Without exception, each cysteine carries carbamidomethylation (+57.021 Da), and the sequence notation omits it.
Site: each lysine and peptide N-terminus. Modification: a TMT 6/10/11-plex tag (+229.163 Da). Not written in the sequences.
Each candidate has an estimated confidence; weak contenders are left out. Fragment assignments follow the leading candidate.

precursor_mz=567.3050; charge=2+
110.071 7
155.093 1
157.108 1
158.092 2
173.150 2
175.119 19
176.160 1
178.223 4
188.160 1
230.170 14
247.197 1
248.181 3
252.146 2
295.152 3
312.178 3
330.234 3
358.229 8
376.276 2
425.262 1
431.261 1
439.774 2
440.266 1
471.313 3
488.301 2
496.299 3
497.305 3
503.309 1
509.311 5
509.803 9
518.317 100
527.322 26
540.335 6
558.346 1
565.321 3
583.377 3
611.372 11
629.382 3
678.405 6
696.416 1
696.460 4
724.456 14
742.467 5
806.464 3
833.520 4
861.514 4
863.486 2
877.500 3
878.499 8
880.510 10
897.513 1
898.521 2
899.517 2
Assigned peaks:
- prec-H3PO4^2+, 518.317
- y1, 175.119
- b5-H3PO4, 724.456
- whole tag, 230.170
- b4-H3PO4, 611.372
- b1, 358.229
- Imm-H, 110.071
- y6-H3PO4, 678.405
- b3-H3PO4, 540.335
- b6-H3PO4, 861.514
- a1, 330.234
- y2, 312.178
- b2, 471.313
- y4, 496.299
- y2-NH3, 295.152
- y5-H3PO4, 565.321
- y1-NH3, 158.092
- b6-H3PO4^2+, 431.261
- y3, 425.262
- y1-H2O, 157.108
Matches:
- QLS[Phospho]ALHR, probability 0.99
Modifications: phosphorylation on S3
Elemental formula: C43[13C]4H82N14[15N]O15P
Calculated mass: 1132.5957 Da
Precursor mass error: -0.2 ppm
Matched intensity: 64%
Cleavages seen: 6 of 6
Protein's organism: Mus musculus
Neutral mass: 1132.595 Da
Residues the ladder does not order: none

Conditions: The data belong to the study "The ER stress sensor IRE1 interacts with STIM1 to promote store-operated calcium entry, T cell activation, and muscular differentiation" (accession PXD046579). The sample derives from Mus musculus. Peptides were generated by digestion with trypsin. Instrument: Orbitrap Fusion Lumos, HCD.